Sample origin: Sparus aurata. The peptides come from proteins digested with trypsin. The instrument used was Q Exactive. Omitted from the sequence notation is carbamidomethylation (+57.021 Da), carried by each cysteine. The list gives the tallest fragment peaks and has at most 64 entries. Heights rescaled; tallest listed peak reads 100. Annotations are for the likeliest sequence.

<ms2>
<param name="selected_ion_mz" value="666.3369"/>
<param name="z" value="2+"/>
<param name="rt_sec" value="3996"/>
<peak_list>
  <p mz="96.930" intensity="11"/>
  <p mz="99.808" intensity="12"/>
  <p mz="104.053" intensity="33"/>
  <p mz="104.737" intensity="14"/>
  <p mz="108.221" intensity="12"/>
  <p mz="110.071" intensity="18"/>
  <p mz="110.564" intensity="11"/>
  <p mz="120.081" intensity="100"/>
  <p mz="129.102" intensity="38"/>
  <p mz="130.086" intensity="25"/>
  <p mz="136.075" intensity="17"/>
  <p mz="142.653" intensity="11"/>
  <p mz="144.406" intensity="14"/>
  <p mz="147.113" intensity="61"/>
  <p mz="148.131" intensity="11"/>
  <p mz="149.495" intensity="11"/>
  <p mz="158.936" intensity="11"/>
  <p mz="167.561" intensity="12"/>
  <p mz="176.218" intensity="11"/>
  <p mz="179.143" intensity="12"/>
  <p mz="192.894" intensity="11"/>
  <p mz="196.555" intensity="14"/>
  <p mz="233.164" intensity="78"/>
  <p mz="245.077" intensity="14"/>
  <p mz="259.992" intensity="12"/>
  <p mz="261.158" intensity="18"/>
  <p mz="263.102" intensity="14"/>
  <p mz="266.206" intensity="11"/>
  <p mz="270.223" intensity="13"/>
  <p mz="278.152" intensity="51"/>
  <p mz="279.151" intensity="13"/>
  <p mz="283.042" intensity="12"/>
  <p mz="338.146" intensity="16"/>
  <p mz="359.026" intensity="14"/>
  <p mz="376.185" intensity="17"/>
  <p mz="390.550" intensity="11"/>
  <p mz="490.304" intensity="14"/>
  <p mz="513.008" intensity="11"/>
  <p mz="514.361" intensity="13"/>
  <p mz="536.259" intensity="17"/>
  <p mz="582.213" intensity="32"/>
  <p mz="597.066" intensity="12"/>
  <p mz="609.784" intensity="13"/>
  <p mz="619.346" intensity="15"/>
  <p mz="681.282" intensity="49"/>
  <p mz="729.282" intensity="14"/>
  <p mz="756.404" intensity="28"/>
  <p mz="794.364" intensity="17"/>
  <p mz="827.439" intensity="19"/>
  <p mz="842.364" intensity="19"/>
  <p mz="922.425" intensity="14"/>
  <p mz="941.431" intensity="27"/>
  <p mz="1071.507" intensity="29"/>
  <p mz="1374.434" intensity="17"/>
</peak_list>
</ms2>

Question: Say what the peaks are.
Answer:
ion	m/z
imm F	120.081
a2	233.164
y1	147.113
y2	278.152
y1-18	129.102
imm M	104.053
y9	1071.507
y6	756.404
b8	941.431
y1-17	130.086
y7	827.439
b7	842.364
b2	261.158
imm H	110.071
y9^2	536.259
b3	376.185
int. EAH	338.146
y5	619.346
int. FD	263.102
int. DE	245.077
y4	490.304

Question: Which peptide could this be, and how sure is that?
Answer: LFDEAHEVIMK
Probability: 99%